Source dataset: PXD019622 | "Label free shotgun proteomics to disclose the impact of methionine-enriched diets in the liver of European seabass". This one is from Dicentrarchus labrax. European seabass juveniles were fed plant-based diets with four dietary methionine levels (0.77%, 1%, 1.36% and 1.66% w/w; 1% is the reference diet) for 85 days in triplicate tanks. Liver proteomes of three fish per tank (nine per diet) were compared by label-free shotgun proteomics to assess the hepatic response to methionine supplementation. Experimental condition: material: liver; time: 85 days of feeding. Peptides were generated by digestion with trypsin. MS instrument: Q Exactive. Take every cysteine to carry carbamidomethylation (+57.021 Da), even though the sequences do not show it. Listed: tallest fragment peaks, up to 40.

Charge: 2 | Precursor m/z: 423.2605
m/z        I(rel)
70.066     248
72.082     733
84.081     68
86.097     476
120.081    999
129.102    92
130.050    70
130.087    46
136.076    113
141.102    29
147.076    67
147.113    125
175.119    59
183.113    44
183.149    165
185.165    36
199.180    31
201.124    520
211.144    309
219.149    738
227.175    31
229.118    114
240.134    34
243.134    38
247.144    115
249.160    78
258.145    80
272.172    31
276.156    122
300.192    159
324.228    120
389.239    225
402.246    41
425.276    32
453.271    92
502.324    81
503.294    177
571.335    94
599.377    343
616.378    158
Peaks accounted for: y1 (147.113), y2 (276.156), y3 (389.239), y4 (502.324), y5 (599.377), y5++ (300.192), b2 (247.144), y1-H2O (129.102), y1-NH3 (130.087), y2-H2O (258.145), a2 (219.149), PL-CO internal (183.149), LL-CO internal (199.180), PL internal (211.144), LL internal (227.175), LE internal (243.134), PLL internal (324.228), PLLE internal (453.271), imm P (70.066), imm V (72.082), imm K-NH3 (84.081), imm L/I (86.097), imm F (120.081)
Ranking:
* VFPLLEK [0.99]
Chemical formula: C42H68N8O10 | Theoretical neutral mass: 844.5058 Da | Mass error: +0.7 ppm | Intensity explained: 76% | Bond coverage: 5 of 6 | Neutral mass: 844.506 Da